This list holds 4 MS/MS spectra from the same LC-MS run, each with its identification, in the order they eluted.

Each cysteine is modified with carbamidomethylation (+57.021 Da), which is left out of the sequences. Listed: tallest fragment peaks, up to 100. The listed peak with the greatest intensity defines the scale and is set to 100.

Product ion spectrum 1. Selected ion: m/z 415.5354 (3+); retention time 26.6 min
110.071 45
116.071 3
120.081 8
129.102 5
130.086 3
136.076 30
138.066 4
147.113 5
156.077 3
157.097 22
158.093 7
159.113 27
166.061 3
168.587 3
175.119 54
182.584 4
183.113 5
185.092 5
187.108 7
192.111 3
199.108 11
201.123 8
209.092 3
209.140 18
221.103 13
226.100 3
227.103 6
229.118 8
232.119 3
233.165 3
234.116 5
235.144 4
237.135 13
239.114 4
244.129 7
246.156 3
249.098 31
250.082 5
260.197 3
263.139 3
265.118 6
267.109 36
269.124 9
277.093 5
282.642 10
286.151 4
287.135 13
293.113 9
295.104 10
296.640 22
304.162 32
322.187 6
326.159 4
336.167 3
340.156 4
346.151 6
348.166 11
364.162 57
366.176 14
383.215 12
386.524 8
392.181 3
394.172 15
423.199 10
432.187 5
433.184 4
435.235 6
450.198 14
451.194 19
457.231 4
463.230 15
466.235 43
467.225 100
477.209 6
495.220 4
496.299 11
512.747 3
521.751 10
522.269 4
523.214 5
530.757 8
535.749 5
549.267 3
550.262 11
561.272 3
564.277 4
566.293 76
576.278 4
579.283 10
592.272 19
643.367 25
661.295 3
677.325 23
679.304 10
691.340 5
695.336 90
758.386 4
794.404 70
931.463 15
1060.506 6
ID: SPEHVEVYER
Confidence: almost certain, 99%
Lower-ranked matches: none close
Modified residues: none
Elemental formula: C54H81N15O19
Intensity explained: 78%
Organism: Homo sapiens
Residues whose order the peaks leave open: none
Marked peaks:
y1	175.119
y2	304.162
y3	467.225
y3^2	234.116
y4	566.293
y5	695.336
y6	794.404
y7	931.463
y7^2	466.235
y8	1060.506
y8^2	530.757
y9^2	579.283
y9^3	386.524
b2	185.092
b4	451.194
b4^2	226.100
b5	550.262
b6	679.304
b6^2	340.156
y1-17	158.093
y2-18	286.151
y2-17	287.135
y3-17	450.198
y4-17	549.267
y5-18	677.325
y7-18^2	457.231
y8-18^2	521.751
b4-18	433.184
b6-18	661.295
a2	157.097
a4	423.199
a5	522.269
internal PE-28	199.108
internal VE-28	201.123
internal PE-18	209.092
internal HV-28	209.140
internal PE	227.103
internal VE	229.118
internal VY-28	235.144
internal HV	237.135
internal EH-28	239.114
internal EH-18	249.098
internal VY	263.139
internal YE-28	265.118
internal EH	267.109
internal YE	293.113
internal PEH-18	346.151
internal EHV-18	348.166
internal PEH	364.162
internal EHV	366.176
internal EVY	392.181
internal PEHV	463.230
internal EHVE	495.220
internal PEHVE	592.272
internal PEHVEV	691.340
imm(H)	110.071
imm(Y)	136.076

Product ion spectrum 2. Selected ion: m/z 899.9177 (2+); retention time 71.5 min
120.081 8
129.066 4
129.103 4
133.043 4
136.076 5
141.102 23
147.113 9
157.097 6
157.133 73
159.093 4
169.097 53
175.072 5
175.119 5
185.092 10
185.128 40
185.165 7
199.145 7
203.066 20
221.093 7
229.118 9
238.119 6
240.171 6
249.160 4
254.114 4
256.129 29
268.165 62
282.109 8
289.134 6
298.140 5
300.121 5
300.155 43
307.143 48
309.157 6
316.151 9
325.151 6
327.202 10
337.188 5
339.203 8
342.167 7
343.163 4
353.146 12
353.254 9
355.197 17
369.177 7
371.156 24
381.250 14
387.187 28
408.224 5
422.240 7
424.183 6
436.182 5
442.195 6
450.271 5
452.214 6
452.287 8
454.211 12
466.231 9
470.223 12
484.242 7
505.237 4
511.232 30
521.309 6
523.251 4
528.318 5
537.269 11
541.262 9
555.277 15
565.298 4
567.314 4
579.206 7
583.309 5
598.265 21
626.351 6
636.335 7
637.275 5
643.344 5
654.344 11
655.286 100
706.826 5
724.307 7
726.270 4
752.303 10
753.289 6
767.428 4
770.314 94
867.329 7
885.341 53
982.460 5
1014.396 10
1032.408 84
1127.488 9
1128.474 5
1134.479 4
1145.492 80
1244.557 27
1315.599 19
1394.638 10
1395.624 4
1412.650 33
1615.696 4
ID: ALDSPAVIFDN[Deamidated]GSGFCK
Confidence: almost certain, 99%
Lower-ranked matches: none close
Modified residues: deamidation on N11
Elemental formula: C79H119N19O27S
Intensity explained: 84%
Organism: Homo sapiens
Residues whose order the peaks leave open: A1-L2
Marked peaks:
y1	147.113
y2	307.143
y3	454.211
y4	511.232
y5	598.265
y6	655.286
y7	770.314
y8	885.341
y9	1032.408
y10	1145.492
y11	1244.557
y12	1315.599
y13	1412.650
y13^2	706.826
b2	185.128
b3	300.155
b4	387.187
b5	484.242
b6	555.277
b7	654.344
b8	767.428
y1-18	129.103
y2-18	289.134
y6-18	637.275
y7-18	752.303
y7-17	753.289
y8-18	867.329
y9-18	1014.396
y10-18	1127.488
y10-17	1128.474
y13-18	1394.638
y13-17	1395.624
b4-18	369.177
b5-18	466.231
b6-18	537.269
b7-18	636.335
a2	157.133
a7	626.351
internal PA-28	141.102
internal SP-28	157.097
internal PA	169.097
internal DS-28	175.072
internal SP	185.092
internal DS	203.066
internal LD	229.118
internal SPA-18	238.119
internal SPA	256.129
internal PAV	268.165
internal DSP-18	282.109
internal LDS-18	298.140
internal DSP	300.121
internal LDS	316.151
internal SPAV	355.197
internal DSPA	371.156
internal PAVI	381.250
internal PAVIF	528.318
internal PAVIFD	643.344
imm(F)	120.081
imm(C(cam))	133.043

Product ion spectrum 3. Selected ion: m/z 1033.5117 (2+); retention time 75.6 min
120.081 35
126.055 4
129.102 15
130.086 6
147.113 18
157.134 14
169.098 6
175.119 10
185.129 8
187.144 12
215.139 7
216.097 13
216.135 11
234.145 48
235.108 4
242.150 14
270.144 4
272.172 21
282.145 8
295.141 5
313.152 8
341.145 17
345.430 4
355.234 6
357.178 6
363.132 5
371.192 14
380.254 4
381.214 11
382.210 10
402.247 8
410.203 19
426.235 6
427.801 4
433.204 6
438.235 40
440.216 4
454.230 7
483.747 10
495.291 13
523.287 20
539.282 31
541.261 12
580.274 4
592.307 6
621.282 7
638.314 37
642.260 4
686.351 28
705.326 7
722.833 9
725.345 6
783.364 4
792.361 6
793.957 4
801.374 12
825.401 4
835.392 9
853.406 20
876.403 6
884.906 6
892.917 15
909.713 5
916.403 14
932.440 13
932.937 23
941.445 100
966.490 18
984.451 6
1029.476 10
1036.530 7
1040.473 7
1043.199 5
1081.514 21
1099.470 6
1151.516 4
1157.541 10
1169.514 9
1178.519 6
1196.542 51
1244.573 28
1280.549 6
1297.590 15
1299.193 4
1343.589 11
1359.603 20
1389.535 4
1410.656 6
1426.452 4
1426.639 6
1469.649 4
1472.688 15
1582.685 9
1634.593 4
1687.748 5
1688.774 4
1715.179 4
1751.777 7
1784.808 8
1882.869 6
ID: AIPPSQLDSQIDDFTGFSK
Confidence: almost certain, 99%
Lower-ranked matches: none close
Modified residues: none
Elemental formula: C92H140N22O32
Intensity explained: 58%
Residues whose order the peaks leave open: A1-I2, P4-Q6
Marked peaks:
y1	147.113
y2	234.145
y3	381.214
y4	438.235
y5	539.282
y6	686.351
y7	801.374
y8	916.403
y9	1029.476
y10	1157.541
y11	1244.573
y12	1359.603
y13	1472.688
y16^2	892.917
y17^2	941.445
b2	185.129
y1-18	129.102
y1-17	130.086
y2-18	216.135
y7-18	783.364
y14-17^2	792.361
y15-18^2	835.392
y17-18^2	932.440
y17-17^2	932.937
a2	157.134
internal SQ	216.097
internal FS	235.108
internal QL	242.150
internal PPS	282.145
internal PSQ-18	295.141
internal PSQ	313.152
internal QLD	357.178
internal PPSQ	410.203
internal PSQL	426.235
internal PPSQL	523.287
internal PSQLD	541.261
internal PPSQLD	638.314
imm(F)	120.081

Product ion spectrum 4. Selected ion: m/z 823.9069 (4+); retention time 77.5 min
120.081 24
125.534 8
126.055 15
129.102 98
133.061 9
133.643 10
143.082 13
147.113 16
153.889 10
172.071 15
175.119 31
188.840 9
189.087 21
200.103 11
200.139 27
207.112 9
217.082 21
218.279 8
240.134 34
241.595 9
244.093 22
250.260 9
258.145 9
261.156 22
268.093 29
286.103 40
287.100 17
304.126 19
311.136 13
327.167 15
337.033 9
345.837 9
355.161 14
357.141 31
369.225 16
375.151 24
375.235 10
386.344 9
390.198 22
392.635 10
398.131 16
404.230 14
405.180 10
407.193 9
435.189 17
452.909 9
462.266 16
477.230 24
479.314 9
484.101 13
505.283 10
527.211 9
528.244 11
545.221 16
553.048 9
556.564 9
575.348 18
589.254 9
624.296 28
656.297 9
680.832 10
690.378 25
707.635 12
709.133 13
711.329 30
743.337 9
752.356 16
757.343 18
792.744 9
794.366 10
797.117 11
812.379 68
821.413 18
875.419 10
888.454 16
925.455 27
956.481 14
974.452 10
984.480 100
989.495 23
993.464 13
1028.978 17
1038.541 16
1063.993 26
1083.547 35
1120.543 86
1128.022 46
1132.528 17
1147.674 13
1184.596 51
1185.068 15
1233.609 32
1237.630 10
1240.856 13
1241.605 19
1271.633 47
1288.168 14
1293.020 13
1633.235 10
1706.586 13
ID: AKDYPAHTEEDKQIQTEAAQLLTSFSEKN
Confidence: almost certain, 99%
Lower-ranked matches: none close
Modified residues: none
Elemental formula: C142H222N38O52
Intensity explained: 25%
Organism: Homo sapiens
Residues whose order the peaks leave open: A1-K2, Y4-Q13, I14-A18
Marked peaks:
y1	133.061
y2	261.156
y3	390.198
y4	477.230
y5	624.296
y6	711.329
y7	812.379
y8	925.455
y9	1038.541
y11	1237.630
y26^3	993.464
b2	200.139
b13^2	757.343
b19^2	1063.993
b20^2	1128.022
b20^3	752.356
b21^2	1184.596
y7-18	794.366
internal KDY	407.193
imm(F)	120.081

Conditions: Organism of origin: Homo sapiens. Recorded for this sample: clinical group: histologically normal; time: adult; material: testis; extract: basic reversed-phase peptide fractionation; method: basic reversed-phase fractionation, LTQ Orbitrap Elite; fraction: 12. Fragmented by HCD.